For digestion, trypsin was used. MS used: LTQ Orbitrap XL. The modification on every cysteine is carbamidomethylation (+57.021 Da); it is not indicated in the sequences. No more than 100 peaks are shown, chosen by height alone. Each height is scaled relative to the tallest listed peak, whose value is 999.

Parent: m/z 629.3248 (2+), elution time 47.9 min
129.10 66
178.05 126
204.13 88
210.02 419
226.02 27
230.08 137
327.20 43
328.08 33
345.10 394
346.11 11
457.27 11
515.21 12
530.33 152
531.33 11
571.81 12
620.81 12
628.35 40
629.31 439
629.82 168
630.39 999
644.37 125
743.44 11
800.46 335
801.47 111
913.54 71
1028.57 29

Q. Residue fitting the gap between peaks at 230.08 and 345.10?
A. The gap comes to 115.02. The residue that fits is aspartate (D), residue mass 115.03.

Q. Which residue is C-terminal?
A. Lysine, written K.

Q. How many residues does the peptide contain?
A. Residue count: 12.

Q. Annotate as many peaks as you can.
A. 129.10 [y1-18] | 204.13 [y2] | 230.08 [b2] | 327.20 [internal-PTK] | 328.08 [b3-17] | 345.10 [b3] | 346.11 [b3 iso1] | 457.27 [y9(2+)] | 515.21 [b5] | 530.33 [y5] | 531.33 [y5 iso1] | 571.81 [y11(2+)] | 620.81 [prec-17(2+)] | 644.37 [y6] | 743.44 [y7] | 800.46 [y8] | 801.47 [y8 iso1] | 913.54 [y9] | 1028.57 [y10]

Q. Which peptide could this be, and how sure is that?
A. DNDLGVNPTKGK (99%)

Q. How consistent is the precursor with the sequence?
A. m/z (calc) = 629.3253; error = -0.8 ppm.

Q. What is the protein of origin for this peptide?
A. Large ribosomal subunit assembly factor BipA (typA, Q88CY5), residues 530 to 541.

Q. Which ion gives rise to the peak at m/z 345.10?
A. m/z 345.10, ion b3, the first 3 residues (DND), charge 1+.

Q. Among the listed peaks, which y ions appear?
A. y2, y5, y6, y7, y8, y9, y10 and y11.